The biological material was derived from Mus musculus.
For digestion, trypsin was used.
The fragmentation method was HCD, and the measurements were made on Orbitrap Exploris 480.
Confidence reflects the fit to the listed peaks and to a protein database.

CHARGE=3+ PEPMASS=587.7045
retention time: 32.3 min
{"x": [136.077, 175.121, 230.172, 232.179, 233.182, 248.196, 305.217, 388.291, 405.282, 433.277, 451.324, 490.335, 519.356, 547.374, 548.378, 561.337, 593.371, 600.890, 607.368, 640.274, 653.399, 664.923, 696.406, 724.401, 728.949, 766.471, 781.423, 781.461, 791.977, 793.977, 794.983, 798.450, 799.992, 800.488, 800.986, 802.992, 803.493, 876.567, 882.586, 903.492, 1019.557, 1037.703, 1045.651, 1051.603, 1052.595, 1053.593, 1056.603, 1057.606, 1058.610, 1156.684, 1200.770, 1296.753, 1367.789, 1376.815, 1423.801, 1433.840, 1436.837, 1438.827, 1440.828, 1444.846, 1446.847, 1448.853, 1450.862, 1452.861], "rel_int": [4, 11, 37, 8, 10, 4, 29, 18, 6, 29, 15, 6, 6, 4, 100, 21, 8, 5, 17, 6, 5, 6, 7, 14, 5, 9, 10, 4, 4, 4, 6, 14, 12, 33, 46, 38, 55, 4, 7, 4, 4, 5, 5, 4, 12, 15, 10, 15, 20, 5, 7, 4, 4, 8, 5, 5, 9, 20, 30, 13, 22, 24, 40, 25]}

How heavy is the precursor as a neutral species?
Result 1760.092 Da; calc: (m/z − 1.00728) × 3.

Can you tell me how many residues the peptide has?
A total of 7 residues.

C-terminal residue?
Lysine, written K.

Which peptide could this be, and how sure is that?
1. [TMTpro]-QQYGK[TMTpro]PK[TMTpro] [firm, 99%]

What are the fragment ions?
136.077 imm Y; 305.217 cleaved tag; 405.282 a1; 433.277 b1; 451.324 y1; 519.356 y4++; 548.378 y2; 561.337 b2; 600.890 y5++; 607.368 b5++; 653.399 internal YGK[TMTpro]; 664.923 y6++; 696.406 a3; 724.401 b3; 781.423 b4; 781.461 internal QYGK[TMTpro]; 1037.703 y4; 1200.770 y5

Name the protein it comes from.
Voltage-dependent L-type calcium channel subunit alpha-1C (Cacna1c, Q01815), residues 84 to 90.